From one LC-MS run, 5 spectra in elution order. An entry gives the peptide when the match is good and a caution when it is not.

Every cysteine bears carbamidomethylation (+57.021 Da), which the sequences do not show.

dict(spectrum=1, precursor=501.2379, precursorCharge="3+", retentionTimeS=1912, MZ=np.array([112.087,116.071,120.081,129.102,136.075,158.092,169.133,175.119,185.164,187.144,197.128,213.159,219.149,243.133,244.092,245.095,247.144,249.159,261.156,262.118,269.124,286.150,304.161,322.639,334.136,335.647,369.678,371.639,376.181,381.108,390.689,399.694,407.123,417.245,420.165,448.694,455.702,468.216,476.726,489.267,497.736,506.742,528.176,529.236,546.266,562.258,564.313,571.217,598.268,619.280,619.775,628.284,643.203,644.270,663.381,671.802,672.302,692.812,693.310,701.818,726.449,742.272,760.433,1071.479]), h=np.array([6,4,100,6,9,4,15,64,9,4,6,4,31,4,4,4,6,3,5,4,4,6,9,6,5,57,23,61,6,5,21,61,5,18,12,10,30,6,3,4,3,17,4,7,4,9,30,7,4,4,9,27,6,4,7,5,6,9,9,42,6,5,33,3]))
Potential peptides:
* VFNEVDPVFLER and a calcium ion in place of two protons (+37.947 Da), position not fixed by the fragments - very likely
Observed mass: 1500.692 Da
Ions assigned: 112.087 imm. R-NH3 | 120.081 imm. F | 158.092 y1-NH3 | 169.133 internal PV-CO | 175.119 y1 | 197.128 internal PV | 219.149 a2 | 243.133 internal LE | 244.092 internal NE | 247.144 b2 | 262.118 internal FN | 286.150 y2-H2O | 304.161 y2 | 417.245 y3 | 448.694 y7-NH3(2+) | 468.216 y11(3+) | 489.267 internal VFLE | 497.736 y8-H2O(2+) | 506.742 y8(2+) | 562.258 y9-H2O(2+) | 564.313 y4 | 619.280 y10-H2O(2+) | 619.775 y10-NH3(2+) | 628.284 y10(2+) | 663.381 y5 | 692.812 y11-H2O(2+) | 693.310 y11-NH3(2+) | 701.818 y11(2+) | 742.272 b6 | 760.433 y6

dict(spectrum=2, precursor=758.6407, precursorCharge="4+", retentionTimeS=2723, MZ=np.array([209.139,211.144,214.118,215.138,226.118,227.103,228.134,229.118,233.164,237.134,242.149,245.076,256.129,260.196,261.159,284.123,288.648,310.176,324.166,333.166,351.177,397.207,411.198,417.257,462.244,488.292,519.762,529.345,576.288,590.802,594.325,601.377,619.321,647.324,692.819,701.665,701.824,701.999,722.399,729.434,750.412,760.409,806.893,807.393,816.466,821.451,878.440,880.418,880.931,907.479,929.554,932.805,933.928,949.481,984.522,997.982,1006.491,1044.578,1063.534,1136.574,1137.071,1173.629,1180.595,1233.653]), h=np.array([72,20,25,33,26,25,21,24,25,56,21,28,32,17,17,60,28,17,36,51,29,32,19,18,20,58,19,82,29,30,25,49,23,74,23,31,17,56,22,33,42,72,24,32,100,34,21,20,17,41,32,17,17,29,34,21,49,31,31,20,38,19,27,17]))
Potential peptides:
* HVNPQAIFIDAASPLFVEDISQIANKR plus a potassium ion in place of a proton (+37.956 Da), site not determined - very likely
Observed mass: 3030.534 Da
Ions assigned: 209.139 a2 | 211.144 internal PL | 214.118 internal VN | 226.118 internal PQ | 229.118 internal VE | 233.164 internal IF-CO | 237.134 b2 | 242.149 internal QI | 245.076 internal ED | 256.129 internal ASP | 261.159 internal IF | 288.648 b5(2+) | 324.166 b6(2+) | 333.166 b3-H2O | 351.177 b3 | 411.198 internal NPQA | 417.257 y3 | 488.292 y4 | 576.288 b5 | 601.377 y5 | 647.324 b6 | 692.819 b13-H2O(2+) | 701.824 b13(2+) | 729.434 y6 | 760.409 b7 | 806.893 b15(2+) | 807.393 b15(2+) isotope | 816.466 y7 | 907.479 b8 | 929.554 y8 | 997.982 y18-NH3(2+) | 1006.491 y18(2+) | 1044.578 y9 | 1136.574 y20(2+) | 1137.071 y20(2+) isotope | 1173.629 y10

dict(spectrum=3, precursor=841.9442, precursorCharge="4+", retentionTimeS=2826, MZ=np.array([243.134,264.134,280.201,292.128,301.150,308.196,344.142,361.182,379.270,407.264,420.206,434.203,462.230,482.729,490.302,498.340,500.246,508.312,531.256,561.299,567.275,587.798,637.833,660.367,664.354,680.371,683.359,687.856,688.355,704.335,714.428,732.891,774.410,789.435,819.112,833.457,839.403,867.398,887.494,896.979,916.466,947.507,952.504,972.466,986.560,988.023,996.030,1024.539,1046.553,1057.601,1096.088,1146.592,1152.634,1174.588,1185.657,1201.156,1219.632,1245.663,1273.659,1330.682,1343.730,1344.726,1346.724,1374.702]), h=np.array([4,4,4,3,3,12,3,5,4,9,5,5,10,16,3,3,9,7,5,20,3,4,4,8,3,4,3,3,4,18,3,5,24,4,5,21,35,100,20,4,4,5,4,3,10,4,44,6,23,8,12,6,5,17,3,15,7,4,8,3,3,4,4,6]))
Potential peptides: no reliable match
Observed mass: 3363.748 Da

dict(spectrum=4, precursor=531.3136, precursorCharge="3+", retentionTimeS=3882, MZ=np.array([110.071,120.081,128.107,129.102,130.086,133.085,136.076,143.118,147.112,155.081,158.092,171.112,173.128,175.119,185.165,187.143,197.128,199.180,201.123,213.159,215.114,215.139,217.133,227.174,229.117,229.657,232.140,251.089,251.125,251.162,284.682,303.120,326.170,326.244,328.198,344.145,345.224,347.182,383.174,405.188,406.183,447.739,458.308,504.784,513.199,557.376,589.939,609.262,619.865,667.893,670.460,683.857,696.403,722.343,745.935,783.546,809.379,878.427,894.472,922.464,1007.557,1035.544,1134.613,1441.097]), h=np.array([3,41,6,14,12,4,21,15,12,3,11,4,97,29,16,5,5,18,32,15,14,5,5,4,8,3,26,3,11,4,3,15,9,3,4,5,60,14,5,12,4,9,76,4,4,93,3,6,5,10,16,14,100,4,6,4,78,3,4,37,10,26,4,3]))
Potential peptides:
* TVGPGLFDIIVLLGR and a sodium ion in place of a proton (+21.982 Da), position not fixed by the fragments - very likely
Observed mass: 1590.919 Da
Ions assigned: 120.081 imm. F | 143.118 internal GL-CO | 155.081 internal GP | 158.092 y1-NH3 | 171.112 internal GL | 173.128 a2 | 175.119 y1 | 185.165 internal IV-CO | 199.180 internal II-CO | 201.123 b2 | 213.159 internal IV | 215.114 y2-NH3 | 227.174 internal II | 229.657 y4(2+) | 232.140 y2 | 326.244 internal IIV | 328.198 y3-NH3 | 345.224 y3 | 458.308 y4 | 557.376 y5 | 667.893 y12(2+) | 670.460 y6 | 696.403 y13(2+) | 745.935 y14(2+) | 783.546 y7 | 809.379 b8 | 894.472 a9 | 922.464 b9 | 1007.557 a10 | 1035.544 b10 | 1134.613 b11

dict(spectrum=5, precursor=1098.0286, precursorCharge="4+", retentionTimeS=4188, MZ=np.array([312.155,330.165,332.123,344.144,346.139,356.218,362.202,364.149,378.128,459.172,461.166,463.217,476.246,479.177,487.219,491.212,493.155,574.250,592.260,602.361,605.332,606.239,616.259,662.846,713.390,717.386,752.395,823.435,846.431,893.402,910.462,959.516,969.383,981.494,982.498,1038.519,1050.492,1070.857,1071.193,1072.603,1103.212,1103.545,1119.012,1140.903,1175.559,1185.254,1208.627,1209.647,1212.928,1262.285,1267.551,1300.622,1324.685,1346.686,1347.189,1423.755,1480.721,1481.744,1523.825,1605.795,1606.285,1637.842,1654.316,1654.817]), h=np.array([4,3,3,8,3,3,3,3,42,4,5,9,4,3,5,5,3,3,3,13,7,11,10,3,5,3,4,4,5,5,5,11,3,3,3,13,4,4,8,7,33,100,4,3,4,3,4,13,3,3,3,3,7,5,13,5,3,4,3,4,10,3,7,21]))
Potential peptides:
* FDDIDFSKLPPYEEPKVTEEEIEDVVDHLLEDQSVIR with an M+1 precursor - very likely
Observed mass: 4388.085 Da (M+1 peak)
Ions assigned: 312.155 internal VTE-H2O | 330.165 internal VTE | 344.144 internal DDI | 356.218 internal LLE | 378.128 b3 | 459.172 internal DDID | 463.217 a4 | 487.219 internal PPYE | 491.212 b4 | 602.361 y5 | 605.332 y10(2+) | 606.239 b5 | 616.259 internal PPYEE | 662.846 y11(2+) | 717.386 y6 | 846.431 y7 | 959.516 y8 | 1038.519 y26(3+) | 1070.857 y27(3+) | 1071.193 y27(3+) isotope | 1072.603 y9 | 1103.212 y28(3+) | 1103.545 y28(3+) isotope | 1140.903 y29(3+) | 1175.559 y20-H2O(2+) | 1209.647 y10 | 1324.685 y11 | 1346.686 y23(2+) | 1347.189 y23(2+) isotope | 1423.755 y12 | 1605.795 y27(2+) | 1606.285 y27(2+) isotope | 1637.842 y14 | 1654.316 y28(2+) | 1654.817 y28(2+) isotope

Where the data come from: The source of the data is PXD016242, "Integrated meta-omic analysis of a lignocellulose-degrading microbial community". The sample: organism: SEM1b microbial consortium (Ruminiclostridium thermocellum, Coprothermobacter proteolyticus, Methanothermobacter thermautotrophicus and others); material: cells from culture; medium: spruce cellulose medium; time: 18 h. Proteolysis: trypsin. Tandem mass spectra were obtained on Q Exactive by means of HCD fragmentation.